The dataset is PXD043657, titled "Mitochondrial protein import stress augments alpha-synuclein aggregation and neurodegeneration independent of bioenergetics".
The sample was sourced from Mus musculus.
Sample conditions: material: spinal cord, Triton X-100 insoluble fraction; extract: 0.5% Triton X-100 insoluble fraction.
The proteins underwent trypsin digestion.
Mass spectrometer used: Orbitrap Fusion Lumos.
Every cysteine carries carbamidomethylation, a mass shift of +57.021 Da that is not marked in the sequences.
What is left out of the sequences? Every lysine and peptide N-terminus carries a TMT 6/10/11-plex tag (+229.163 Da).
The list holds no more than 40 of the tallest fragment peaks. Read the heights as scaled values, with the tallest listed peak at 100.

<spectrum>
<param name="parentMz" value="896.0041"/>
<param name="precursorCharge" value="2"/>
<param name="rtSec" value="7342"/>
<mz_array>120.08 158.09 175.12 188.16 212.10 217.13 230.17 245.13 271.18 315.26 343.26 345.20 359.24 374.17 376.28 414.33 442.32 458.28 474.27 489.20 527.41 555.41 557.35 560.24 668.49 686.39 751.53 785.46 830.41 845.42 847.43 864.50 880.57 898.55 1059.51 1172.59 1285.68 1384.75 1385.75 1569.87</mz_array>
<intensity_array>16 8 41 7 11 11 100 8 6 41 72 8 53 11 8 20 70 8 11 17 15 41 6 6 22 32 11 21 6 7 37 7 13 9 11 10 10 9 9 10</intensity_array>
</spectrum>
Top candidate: LVILM[+15.9949]EPFEDALR
Reliability: very high, 99%
Elemental formula: C79[13C]4H136N17[15N]O23S
Theoretical neutral mass: 1789.9851 Da
Explained intensity: 84%
Cleavages seen: 8 of 12
Source protein: Long-chain-fatty-acid--CoA ligase 6 (Acsl6, Q91WC3)
Protein's organism: Mus musculus
Order taken from the database: M5-E6, P7-E9, A11-L12
Peak assignments: 230.17 is whole tag | 343.26 is b1 | 442.32 is b2 | 359.24 is y3 | 175.12 is y1 | 555.41 is b3 | 315.26 is a1 | 847.43 is y7 | 668.49 is b4 | 414.33 is a2 | 489.20 is PFED internal | 120.08 is immonium F | 527.41 is a3 | 880.57 is b6-CH4SO | 1059.51 is y9-CH4SO | 751.53 is b5-CH4SO | 217.13 is PF-CO internal | 374.17 is EPF internal | 474.27 is y4 | 1285.68 is y11-CH4SO | 1172.59 is y10-CH4SO | 1385.75 is y12-CH4SO isotope | 1384.75 is y12-CH4SO | 245.13 is PF internal | 158.09 is y1-NH3 | 271.18 is y2-NH3 | 830.41 is y7-NH3 | 560.24 is PFEDA internal